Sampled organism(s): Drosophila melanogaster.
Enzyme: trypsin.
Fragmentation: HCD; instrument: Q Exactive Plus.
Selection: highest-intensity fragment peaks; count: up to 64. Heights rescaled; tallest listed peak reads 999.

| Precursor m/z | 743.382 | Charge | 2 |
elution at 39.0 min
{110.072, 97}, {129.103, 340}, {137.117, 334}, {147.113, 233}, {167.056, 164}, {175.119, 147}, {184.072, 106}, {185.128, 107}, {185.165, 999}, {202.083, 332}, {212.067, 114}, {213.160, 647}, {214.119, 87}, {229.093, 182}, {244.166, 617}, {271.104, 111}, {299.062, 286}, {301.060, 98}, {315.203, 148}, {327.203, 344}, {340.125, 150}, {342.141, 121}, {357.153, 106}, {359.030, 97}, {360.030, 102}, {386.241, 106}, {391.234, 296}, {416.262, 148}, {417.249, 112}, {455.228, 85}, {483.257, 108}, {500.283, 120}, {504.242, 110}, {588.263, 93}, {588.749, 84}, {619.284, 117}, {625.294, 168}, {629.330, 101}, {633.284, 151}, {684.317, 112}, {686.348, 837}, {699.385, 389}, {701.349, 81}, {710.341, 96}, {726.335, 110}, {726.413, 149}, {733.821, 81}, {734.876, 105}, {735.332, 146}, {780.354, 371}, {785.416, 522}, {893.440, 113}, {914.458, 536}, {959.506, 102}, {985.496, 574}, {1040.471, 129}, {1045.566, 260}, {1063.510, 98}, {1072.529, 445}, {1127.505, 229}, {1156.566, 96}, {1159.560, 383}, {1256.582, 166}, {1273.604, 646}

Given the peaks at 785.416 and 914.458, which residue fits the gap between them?
The residue matching the gap of 129.042 is glutamate (E), residue mass 129.043.

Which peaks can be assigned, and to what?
[(147.113, "y1 +K"), (244.166, "y2 +P"), (315.203, "y3 +A"), (386.241, "y4 +A"), (500.283, "y5 +N"), (629.330, "y6 +E"), (686.348, "y7 +G"), (785.416, "y8 +V"), (914.458, "y9 +E"), (985.496, "y10 +A"), (1072.529, "y11 +S"), (1159.560, "y12 +S"), (1273.604, "y13 +N"), (213.160, "b2 +IV"), (327.203, "b3 +N"), (701.349, "b7"), (129.103, "y1-18"), (1256.582, "y13-17"), (483.257, "b5-18"), (684.317, "b7-17"), (185.165, "a2"), (184.072, "internal NS-18"), (202.083, "internal NS"), (214.119, "internal VN")]

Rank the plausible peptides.
IVNSSAEVGENAAPK
Match confidence: near certain, 99%

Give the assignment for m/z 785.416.
The ion at m/z 785.416 is y8, corresponding to the last 8 residues (VGENAAPK), charge 1+.

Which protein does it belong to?
LD45254p (anon-WO0118547.398, Q9V9U3), residues 472 to 486; number of other genes with the same peptide: 4.